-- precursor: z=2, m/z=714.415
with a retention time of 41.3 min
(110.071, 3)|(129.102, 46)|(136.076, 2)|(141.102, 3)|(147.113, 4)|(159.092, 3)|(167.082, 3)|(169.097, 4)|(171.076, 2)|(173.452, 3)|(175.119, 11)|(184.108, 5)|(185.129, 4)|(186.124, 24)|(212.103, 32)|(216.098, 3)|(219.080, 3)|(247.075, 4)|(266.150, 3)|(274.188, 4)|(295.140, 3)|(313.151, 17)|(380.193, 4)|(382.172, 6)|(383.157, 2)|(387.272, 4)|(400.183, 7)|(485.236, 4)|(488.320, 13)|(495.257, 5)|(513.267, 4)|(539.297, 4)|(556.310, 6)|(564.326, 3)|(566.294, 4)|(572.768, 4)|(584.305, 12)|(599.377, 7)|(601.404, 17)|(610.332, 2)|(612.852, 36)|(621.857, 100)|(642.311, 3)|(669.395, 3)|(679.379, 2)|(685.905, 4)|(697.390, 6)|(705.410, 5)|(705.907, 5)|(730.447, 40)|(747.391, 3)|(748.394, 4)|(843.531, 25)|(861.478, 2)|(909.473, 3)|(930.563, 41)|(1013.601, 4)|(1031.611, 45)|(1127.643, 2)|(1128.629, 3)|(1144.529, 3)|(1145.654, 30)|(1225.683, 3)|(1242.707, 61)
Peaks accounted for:
169.097 → b2-NH3
175.119 → y1
184.108 → int(PN-CO)
186.124 → b2
212.103 → int(PN)
216.098 → int(NT)
266.150 → b3-NH3
274.188 → y2
295.140 → int(PNT-H2O)
313.151 → int(PNT)
380.193 → b4-NH3
387.272 → y3
400.183 → int(PNTS)
488.320 → y4
513.267 → int(PNTSI)
564.326 → y10-H2O^2
601.404 → y5
612.852 → y11-H2O^2
621.857 → y11^2
642.311 → int(PNTSIE)
685.905 → y12^2
705.410 → precursor-H2O^2
705.907 → precursor-NH3^2
730.447 → y6
843.531 → y7
930.563 → y8
1013.601 → y9-H2O
1031.611 → y9
1127.643 → y10-H2O
1128.629 → y10-NH3
1145.654 → y10
1225.683 → y11-NH3
1242.707 → y11
Suggested sequence: GKPNTSIELTLVR [0.99]
Elemental formula: C62H110N18O20; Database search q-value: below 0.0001; Precursor neutral mass: 1426.815 Da; Residues the ladder does not order: none

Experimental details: The study's record names Sulfurospirillum multivorans and Sulfurospirillum cavolei NBRC 109482. Conditions of this sample: material: cells; extract: crude extract, short SDS gel cleanup. The digest was prepared with trypsin. Run on Orbitrap Fusion, fragmented with HCD.